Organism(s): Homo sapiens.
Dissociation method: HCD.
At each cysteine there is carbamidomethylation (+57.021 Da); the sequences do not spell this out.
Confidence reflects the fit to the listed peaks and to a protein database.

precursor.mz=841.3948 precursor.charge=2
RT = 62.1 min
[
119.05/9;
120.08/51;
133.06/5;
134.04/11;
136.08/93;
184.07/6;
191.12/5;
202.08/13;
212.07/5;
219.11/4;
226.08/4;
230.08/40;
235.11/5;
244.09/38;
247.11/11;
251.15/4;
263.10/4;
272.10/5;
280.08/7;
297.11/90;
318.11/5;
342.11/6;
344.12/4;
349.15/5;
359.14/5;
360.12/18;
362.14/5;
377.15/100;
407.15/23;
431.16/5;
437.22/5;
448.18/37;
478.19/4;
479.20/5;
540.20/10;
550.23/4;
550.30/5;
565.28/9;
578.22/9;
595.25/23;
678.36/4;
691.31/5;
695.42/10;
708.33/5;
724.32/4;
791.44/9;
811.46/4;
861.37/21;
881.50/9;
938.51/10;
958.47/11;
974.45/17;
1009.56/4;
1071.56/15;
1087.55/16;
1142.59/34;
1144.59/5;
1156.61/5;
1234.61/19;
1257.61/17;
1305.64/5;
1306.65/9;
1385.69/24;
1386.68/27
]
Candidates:
- NDFAFILHLADQYD | 99%
Elemental formula: C78H108N18O24; Calculated monoisotopic mass: 1680.7784 Da; Precursor error: -2.0 ppm; Cleavages seen: 12 of 13; Measured neutral mass: 1680.775 Da
Interpreted peaks:
[
119.05/9 ?;
120.08/51 imm. F;
133.06/5 ?;
134.04/11 y1;
136.08/93 imm. Y;
184.07/6 ?;
191.12/5 int(FA-CO);
202.08/13 a2;
212.07/5 b2-H2O;
219.11/4 int(FA);
226.08/4 ?;
230.08/40 b2;
235.11/5 int(DF-CO);
244.09/38 int(DQ);
247.11/11 ?;
251.15/4 int(LH);
263.10/4 int(DF);
272.10/5 ?;
280.08/7 ?;
297.11/90 y2;
318.11/5 ?;
342.11/6 ?;
344.12/4 ?;
349.15/5 a3;
359.14/5 b3-H2O;
360.12/18 b3-NH3;
362.14/5 ?;
377.15/100 b3;
407.15/23 y3-H2O;
431.16/5 b4-NH3;
437.22/5 int(HLAD);
448.18/37 b4;
478.19/4 int(ADQY);
479.20/5 ?;
540.20/10 y4;
550.23/4 ?;
550.30/5 ?;
565.28/9 ?;
578.22/9 b5-NH3;
595.25/23 b5;
678.36/4 ?;
691.31/5 b6-NH3;
695.42/10 ?;
708.33/5 b6;
724.32/4 y6;
791.44/9 ?;
811.46/4 ?;
861.37/21 y7;
881.50/9 ?;
938.51/10 ?;
958.47/11 b8;
974.45/17 y8;
1009.56/4 ?;
1071.56/15 b9;
1087.55/16 y9;
1142.59/34 b10;
1144.59/5 ?;
1156.61/5 ?;
1234.61/19 y10;
1257.61/17 b11;
1305.64/5 y11;
1306.65/9 ?;
1385.69/24 b12;
1386.68/27 b12 isotope
]